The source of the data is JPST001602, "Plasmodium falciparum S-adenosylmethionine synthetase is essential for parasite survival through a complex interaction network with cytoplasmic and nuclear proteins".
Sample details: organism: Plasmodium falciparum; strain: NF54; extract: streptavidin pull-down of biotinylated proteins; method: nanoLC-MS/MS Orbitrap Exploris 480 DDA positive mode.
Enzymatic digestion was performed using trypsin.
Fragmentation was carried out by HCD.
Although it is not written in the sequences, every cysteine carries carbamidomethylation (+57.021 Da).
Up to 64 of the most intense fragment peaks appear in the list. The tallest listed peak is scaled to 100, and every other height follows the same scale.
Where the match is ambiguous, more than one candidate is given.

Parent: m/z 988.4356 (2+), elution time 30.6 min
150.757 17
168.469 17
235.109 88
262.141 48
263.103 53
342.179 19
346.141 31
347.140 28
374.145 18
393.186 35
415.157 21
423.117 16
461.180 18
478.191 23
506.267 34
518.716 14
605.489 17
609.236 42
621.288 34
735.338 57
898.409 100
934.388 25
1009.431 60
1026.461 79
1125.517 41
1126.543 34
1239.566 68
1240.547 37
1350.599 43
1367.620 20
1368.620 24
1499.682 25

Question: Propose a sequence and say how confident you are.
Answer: DFTNMQNVQYNDLMDK (99%)

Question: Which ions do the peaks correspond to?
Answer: 235.109 is a2; 262.141 is y2; 263.103 is b2; 342.179 is int. QNV; 346.141 is b3-H2O; 347.140 is int. TNM; 393.186 is y3; 478.191 is b4; 506.267 is y4; 609.236 is b5; 621.288 is y5; 735.338 is y6; 898.409 is y7; 1009.431 is y8-NH3; 1026.461 is y8; 1125.517 is y9; 1239.566 is y10; 1350.599 is y11-NH3; 1367.620 is y11; 1368.620 is y11 M+1